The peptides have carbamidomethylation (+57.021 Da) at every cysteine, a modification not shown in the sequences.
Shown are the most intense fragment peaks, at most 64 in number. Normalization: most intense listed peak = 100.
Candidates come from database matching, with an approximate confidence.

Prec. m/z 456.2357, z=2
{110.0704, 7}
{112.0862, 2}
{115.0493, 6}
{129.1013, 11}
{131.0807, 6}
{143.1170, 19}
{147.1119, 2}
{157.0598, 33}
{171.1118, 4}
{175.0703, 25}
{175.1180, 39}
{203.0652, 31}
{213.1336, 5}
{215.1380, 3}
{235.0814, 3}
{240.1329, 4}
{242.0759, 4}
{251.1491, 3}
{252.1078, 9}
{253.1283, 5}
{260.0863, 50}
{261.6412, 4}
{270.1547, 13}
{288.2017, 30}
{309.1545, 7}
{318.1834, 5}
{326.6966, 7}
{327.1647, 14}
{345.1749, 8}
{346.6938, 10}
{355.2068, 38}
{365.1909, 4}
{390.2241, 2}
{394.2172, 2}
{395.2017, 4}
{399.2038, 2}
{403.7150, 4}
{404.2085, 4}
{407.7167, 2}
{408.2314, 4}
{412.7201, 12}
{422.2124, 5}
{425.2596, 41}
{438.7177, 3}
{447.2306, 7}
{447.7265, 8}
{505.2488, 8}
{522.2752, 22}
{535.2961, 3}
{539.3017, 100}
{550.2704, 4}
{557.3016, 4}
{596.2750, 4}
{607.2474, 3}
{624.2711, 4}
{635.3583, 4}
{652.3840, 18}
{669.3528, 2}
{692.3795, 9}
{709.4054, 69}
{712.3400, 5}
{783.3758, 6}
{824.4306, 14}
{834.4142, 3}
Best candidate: SN(deam)GLNHIR
ID confidence: confident
Modifications: deamidation on N2
Calculated mass: 910.4621 Da
Error: -5.7 ppm
Explained intensity: 79%
Cleavages seen: 7 of 7
Protein's organism: Flavobacterium johnsoniae
Neutral mass: 910.457 Da
Order taken from the database: none
Fragment matches: y1 +R 175.12; y2 +I 288.20; y3 +H 425.26; y4 +N 539.30; y4++ 270.15; y5 +L 652.38; y5++ 326.70; y6 +G 709.41; y6++ 355.21; y7 +N(deam) 824.43; y7++ 412.72; b2 +SN(deam) 203.07; b3 +G 260.09; b6 +LNH 624.27; y3-NH3 408.23; y4-NH3 522.28; y4-NH3++ 261.64; y5-NH3 635.36; y5-NH3++ 318.18; y6-NH3 692.38; y6-NH3++ 346.69; y7-NH3++ 404.21; b3-H2O 242.08; b6-NH3 607.25; a2 175.07; a6 596.28; p-H2O++ 447.23; p-NH3++ 447.73; int. GL-CO 143.12; int. GL 171.11; int. HI 251.15; int. NH 252.11; int. LNH 365.19; int. GLNH 422.21; imm H 110.07; imm R-NH3 112.09

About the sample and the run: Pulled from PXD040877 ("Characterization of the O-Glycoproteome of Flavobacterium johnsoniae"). Source species: Flavobacterium johnsoniae UW101. Experimental condition: strain: UW101; material: soluble fraction; extract: SDS-PAGE gel bands, trypsin digest. Protease: trypsin. These spectra were measured on Orbitrap Fusion Lumos.